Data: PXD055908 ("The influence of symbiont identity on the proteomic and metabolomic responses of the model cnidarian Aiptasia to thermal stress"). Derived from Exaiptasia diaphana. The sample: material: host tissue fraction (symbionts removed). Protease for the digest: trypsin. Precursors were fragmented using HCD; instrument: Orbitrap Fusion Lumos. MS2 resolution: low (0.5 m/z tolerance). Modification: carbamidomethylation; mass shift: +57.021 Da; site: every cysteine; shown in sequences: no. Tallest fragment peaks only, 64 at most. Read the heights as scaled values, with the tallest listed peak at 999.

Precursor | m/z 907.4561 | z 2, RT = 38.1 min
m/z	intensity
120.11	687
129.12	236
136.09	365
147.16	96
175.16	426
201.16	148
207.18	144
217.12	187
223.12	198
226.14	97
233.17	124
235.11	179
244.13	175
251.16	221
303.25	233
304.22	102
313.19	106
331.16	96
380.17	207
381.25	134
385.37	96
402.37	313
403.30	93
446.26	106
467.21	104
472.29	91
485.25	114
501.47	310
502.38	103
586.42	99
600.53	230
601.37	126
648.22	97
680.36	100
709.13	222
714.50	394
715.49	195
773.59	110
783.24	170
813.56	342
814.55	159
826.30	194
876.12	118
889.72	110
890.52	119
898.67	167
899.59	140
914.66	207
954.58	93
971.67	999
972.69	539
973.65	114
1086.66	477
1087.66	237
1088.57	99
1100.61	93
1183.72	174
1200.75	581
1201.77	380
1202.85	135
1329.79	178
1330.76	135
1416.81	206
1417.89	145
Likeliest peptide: YSFSENDGTVNVVVKR
Conf.: 99%
Molecular formula: C79H124N22O27; Monoisotopic mass: 1812.9006 Da; Mass error: -1.6 ppm; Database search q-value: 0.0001; Protein: Calx-beta domain-containing protein (A0A913X3T9); Protein positions: 203-218; Observed mass: 1812.898 Da
Ion assignments: imm. F at 120.11; y1 at 175.16; a2 at 223.12; b2-H2O at 233.17; b2 at 251.16; y2 at 303.25; b3-H2O at 380.17; y3-NH3 at 385.37; y3 at 402.37; y3 iso1 at 403.30; b4-H2O at 467.21; b4 at 485.25; y4 at 501.47; y4 iso1 at 502.38; y5 at 600.53; y13^2+ at 709.13; y6 at 714.50; y6 iso1 at 715.49; y7 at 813.56; y7 iso1 at 814.55; b7-NH3 at 826.30; precursor-H2O^2+ at 898.67; y8 at 914.66; y9-NH3 at 954.58; y9 at 971.67; y9 iso1 at 972.69; y10 at 1086.66; y10 iso1 at 1087.66; b10 at 1100.61; y11-NH3 at 1183.72; y11 at 1200.75; y11 iso1 at 1201.77; y12 at 1329.79; y12 iso1 at 1330.76; y13 at 1416.81; y13 iso1 at 1417.89